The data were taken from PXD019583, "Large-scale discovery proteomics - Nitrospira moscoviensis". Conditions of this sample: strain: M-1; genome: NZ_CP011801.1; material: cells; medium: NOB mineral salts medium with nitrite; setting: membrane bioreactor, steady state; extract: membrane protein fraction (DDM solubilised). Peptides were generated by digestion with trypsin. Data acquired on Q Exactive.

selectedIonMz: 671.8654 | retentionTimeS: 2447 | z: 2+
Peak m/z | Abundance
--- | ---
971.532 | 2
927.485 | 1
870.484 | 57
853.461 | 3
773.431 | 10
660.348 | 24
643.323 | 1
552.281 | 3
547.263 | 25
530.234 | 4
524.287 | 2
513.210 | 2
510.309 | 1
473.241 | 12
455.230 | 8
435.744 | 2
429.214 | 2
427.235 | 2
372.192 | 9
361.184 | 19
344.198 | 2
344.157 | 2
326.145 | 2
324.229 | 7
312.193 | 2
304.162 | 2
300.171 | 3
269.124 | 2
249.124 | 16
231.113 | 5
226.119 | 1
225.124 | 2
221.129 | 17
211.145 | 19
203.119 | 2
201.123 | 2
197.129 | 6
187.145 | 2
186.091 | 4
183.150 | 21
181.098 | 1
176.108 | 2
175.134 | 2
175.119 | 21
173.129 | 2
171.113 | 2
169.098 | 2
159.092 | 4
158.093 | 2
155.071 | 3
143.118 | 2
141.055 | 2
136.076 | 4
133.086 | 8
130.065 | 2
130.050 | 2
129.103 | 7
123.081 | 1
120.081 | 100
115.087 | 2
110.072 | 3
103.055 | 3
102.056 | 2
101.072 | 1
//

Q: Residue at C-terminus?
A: The residue is arginine (R).

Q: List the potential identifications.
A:
1. [-17.0265]-QLFTPLLWGER - very high

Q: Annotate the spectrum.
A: 101.072 (Imm-Q); 102.056 (Imm-E); 120.081 (Imm-F); 158.093 (y1-17); 159.092 (Imm-W); 175.119 (y1); 183.150 (internal PL-28); 197.129 (a2); 211.145 (internal PL); 221.129 (internal FT-28); 225.124 (b2); 231.113 (internal FT-18); 249.124 (internal FT); 300.171 (internal LW); 304.162 (y2); 312.193 (internal TPL); 324.229 (internal PLL); 344.157 (y3-17); 344.198 (a3); 361.184 (y3); 372.192 (b3); 427.235 (y7-17^2+); 435.744 (y7^2+); 455.230 (b4-18); 473.241 (b4); 510.309 (internal PLLW); 530.234 (y4-17); 547.263 (y4); 552.281 (b5-18); 643.323 (y5-17); 660.348 (y5); 773.431 (y6); 853.461 (y7-17); 870.484 (y7); 971.532 (y8)